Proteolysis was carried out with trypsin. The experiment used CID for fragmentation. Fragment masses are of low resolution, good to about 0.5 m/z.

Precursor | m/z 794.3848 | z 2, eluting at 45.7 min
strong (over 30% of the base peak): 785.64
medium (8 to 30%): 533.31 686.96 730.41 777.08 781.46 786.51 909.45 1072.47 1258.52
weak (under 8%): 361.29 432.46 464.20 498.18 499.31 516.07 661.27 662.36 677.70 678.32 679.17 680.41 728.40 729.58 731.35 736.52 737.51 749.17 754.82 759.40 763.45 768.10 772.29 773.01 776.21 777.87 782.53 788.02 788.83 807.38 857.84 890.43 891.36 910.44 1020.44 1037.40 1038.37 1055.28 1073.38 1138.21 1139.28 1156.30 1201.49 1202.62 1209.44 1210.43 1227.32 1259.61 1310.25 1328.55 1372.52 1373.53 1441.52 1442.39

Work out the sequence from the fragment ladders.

Precursor m/z 794.3848, charge 2+, neutral mass 1586.755 Da.

y series, read from the C-terminus, beginning at water plus a proton (19.018):
y? 361.29: +342.27 = a mass that would fit R + W
y? 432.46: +71.17 = A
y? 533.31: +100.85 = T
y? 680.41: +147.10 = F
y? 781.46: +101.05 = T
y? 909.45: +127.99 = K/Q
y? 1072.47: +163.02 = Y
y? 1201.49: +129.02 = E
y? 1258.52: +57.03 = G
y? 1372.52: +114.00 = N
The last y ion falls 215.24 short of MH+, which corresponds to a mass that would fit K/Q + S, or N + T

b series, read from the N-terminus, starting from a proton (1.007):
b? 516.07: +515.06 = a gap, not read here
b? 679.17: +163.10 = Y
b? 1055.28: +376.11 = a gap, not read here
b? 1156.30: +101.02 = T

These singly charged ions give only part of the sequence: <gap 215.24>NGEY(K/Q)TFTA<gap 342.27>.

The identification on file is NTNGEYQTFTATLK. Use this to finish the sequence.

- NT: calculated 215.091, observed 215.24
- TLK: calculated 342.227, observed 342.27
Its calculated mass is 1586.758 Da, and the precursor gives 1586.755.

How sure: confident, 99%
Matched peaks: 785.64: p-H2O(2+) | 1072.47: y9 | 686.96: y12(2+) | 533.31: y5 | 909.45: y8 | 1258.52: y11 | 781.46: y7 | 1073.38: y9+i | 516.07: b5 | 432.46: y4 | 680.41: y6 | 1372.52: y12 | 361.29: y3 | 499.31: b5-NH3 | 1210.43: b11-NH3 | 679.17: b6 | 1259.61: y11+i | 910.44: y8+i | 737.51: y13(2+) | 1055.28: b9 | 1373.53: y12+i | 661.27: b6-H2O | 1201.49: y10 | 1139.28: b10-NH3 | 763.45: y7-H2O | 1156.30: b10 | 1038.37: b9-NH3 | 1209.44: b11-H2O | 782.53: y7+i | 1202.62: y10+i